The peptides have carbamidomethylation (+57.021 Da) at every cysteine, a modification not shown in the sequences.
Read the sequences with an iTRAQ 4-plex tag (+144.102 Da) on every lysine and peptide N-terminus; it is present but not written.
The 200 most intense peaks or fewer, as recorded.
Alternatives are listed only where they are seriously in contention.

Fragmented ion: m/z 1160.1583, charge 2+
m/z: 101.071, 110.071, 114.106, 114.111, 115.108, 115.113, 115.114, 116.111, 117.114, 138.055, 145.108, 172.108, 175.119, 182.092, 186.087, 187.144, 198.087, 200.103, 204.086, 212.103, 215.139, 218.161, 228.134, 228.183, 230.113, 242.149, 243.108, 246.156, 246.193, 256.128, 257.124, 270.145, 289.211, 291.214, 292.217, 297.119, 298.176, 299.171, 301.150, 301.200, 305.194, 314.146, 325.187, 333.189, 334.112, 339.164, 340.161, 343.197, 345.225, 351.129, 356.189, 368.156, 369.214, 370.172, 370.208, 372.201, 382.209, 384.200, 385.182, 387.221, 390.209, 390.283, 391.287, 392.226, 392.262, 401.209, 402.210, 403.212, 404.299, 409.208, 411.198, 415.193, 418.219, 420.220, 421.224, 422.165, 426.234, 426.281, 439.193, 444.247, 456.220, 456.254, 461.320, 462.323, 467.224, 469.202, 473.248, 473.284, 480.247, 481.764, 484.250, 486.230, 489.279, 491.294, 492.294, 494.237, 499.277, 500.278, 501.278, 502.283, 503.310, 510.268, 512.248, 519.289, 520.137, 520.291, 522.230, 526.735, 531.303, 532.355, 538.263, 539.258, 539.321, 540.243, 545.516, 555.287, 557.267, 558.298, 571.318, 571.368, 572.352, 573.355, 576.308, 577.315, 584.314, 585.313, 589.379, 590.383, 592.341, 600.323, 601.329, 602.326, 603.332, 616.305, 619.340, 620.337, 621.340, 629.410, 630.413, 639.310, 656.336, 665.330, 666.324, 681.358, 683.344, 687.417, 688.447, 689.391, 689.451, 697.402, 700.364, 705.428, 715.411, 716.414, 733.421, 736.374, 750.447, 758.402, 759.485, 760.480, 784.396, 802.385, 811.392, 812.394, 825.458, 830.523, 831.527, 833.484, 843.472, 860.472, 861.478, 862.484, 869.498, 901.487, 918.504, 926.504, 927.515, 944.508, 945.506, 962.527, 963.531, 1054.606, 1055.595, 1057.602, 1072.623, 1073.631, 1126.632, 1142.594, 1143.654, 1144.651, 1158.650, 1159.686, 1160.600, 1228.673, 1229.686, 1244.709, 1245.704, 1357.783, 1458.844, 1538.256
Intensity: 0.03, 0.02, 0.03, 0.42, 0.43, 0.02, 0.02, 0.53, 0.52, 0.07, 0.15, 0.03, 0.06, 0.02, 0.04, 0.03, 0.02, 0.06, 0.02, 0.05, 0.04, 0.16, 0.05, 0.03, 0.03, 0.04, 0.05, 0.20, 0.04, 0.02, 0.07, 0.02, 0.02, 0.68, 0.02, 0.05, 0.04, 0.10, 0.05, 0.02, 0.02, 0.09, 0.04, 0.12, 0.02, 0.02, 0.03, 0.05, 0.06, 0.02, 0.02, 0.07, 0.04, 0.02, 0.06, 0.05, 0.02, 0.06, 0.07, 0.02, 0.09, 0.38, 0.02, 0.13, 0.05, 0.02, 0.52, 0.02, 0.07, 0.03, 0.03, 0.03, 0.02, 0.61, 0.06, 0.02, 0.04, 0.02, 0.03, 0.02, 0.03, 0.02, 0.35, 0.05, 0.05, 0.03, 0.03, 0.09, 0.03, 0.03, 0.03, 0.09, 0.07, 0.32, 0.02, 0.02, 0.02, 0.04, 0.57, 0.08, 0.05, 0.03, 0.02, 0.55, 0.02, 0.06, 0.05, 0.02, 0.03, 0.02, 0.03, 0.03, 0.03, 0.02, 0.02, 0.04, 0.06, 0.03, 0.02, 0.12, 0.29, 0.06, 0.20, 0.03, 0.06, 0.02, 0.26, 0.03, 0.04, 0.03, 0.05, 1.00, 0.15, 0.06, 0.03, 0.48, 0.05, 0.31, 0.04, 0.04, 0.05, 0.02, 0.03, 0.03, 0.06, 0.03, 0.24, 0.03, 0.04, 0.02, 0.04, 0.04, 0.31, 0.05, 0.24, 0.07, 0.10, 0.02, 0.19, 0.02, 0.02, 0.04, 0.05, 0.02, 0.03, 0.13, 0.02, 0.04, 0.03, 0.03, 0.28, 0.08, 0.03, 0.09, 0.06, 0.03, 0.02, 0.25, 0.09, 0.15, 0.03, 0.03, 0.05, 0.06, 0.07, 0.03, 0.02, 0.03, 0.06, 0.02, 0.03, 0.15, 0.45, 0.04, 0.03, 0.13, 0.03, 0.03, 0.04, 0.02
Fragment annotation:
* 291.214 = y1
* 390.283 = y2
* 461.320 = y3
* 589.379 = y4
* 688.447 = y5
* 759.485 = y6
* 830.523 = y7
* 1072.623 = y9
* 1143.654 = y10
* 1244.709 = y11
* 1357.783 = y12
* 1458.844 = y13
* 246.156 = b1
* 333.189 = b2
* 420.220 = b3
* 519.289 = b4
* 620.337 = b5
* 733.421 = b6
* 861.478 = b7
* 962.527 = b8
* 571.368 = y4-H2O
* 572.352 = y4-NH3
* 1055.595 = y9-NH3
* 1126.632 = y10-NH3
* 402.210 = b3-H2O
* 501.278 = b4-H2O
* 602.326 = b5-H2O
* 715.411 = b6-H2O
* 843.472 = b7-H2O
* 944.508 = b8-H2O
* 1057.602 = b9-H2O
* 218.161 = a1
* 305.194 = a2
* 392.226 = a3
* 491.294 = a4
* 592.341 = a5
* 705.428 = a6
* 833.484 = a7
* 172.108 = internal-AQ-CO
* 186.087 = internal-NA
* 187.144 = internal-TL-CO
* 200.103 = internal-AQ
* 212.103 = internal-QT-H2O
* 215.139 = internal-TL
* 228.134 = internal-VQ
* 230.113 = internal-QT
* 242.149 = internal-LQ
* 243.108 = internal-QN
* 257.124 = internal-NAA
* 299.171 = internal-AVQ
* 301.150 = internal-TAQ
* 314.146 = internal-AQN
* 325.187 = internal-TLQ-H2O
* 343.197 = internal-TLQ
* 370.208 = internal-AAVQ
* 385.182 = internal-AQNA
* 387.221 = internal-TITA
* 415.193 = internal-TAQN
* 444.247 = internal-TLQT
* 101.071 = Q immonium
* 145.108 = tag ion
* 114.106 = reporter
* 114.111 = reporter
* 115.108 = reporter
* 115.113 = reporter
* 115.114 = reporter
* 116.111 = reporter
* 117.114 = reporter
* 292.217 = y1 iso1
* 391.287 = y2 iso1
* 403.212 = b3-H2O iso1
* 421.224 = b3 iso1
* 462.323 = y3 iso1
* 492.294 = a4 iso1
* 502.283 = b4-H2O iso1
* 520.291 = b4 iso1
* 573.355 = y4-NH3 iso1
* 590.383 = y4 iso1
* 603.332 = b5-H2O iso1
* 621.340 = b5 iso1
* 689.451 = y5 iso1
* 716.414 = b6-H2O iso1
* 831.527 = y7 iso1
* 862.484 = b7 iso1
* 945.506 = b8-H2O iso1
* 963.531 = b8 iso1
* 1073.631 = y9 iso1
* 1144.651 = y10 iso1
* 1245.704 = y11 iso1
Proposed peptide: TSSVTLQTITAQNAAVQAVK
Confidence: very strong
Mods: only the fixed ones; Molecular formula: C94[13C]6H175N27[15N]2O33; Calculated mass: 2318.3049 Da; Precursor mass error: -1.2 ppm; Intensity explained: 73%; Bonds covered: 18 of 19; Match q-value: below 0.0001; From protein: MICOS complex subunit Mic60 (Immt, Q8CAQ8); Protein positions: 230-249; Taxon: Mus musculus; Observed mass: 2318.302 Da; Residues the ladder does not order: Q12-N13

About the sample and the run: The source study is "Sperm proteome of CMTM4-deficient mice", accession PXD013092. The sample material stems from Mus musculus. Conditions of this sample: material: sperm; itraq mix: Cmtm4 knockout and wild type. Proteins were digested with trypsin. The mass spectrometer was Q Exactive.